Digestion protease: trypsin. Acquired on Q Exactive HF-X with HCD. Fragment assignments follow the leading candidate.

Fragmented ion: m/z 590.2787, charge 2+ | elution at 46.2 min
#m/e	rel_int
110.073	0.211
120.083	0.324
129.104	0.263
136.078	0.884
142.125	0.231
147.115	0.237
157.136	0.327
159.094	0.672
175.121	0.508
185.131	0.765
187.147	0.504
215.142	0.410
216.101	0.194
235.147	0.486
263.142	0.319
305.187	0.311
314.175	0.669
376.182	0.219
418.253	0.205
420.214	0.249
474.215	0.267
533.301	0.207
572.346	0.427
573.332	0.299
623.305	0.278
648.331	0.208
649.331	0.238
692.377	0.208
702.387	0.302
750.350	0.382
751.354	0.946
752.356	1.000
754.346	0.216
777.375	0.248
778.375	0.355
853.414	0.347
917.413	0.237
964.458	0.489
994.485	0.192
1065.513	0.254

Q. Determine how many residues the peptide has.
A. Length: 9 residues.

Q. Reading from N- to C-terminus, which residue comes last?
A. Arginine, written R.

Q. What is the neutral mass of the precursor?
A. From (m/z − 1.00728) × 2 we get 1178.543 Da.

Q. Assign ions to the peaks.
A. 120.083 = immonium F, 136.078 = immonium Y, 175.121 = y1, 235.147 = a2, 263.142 = b2, 623.305 = y5, 754.346 = y6, 853.414 = y7-CH4SO, 917.413 = y7

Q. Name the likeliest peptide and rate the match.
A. VYYMGPM[+15.9949]FR - 95%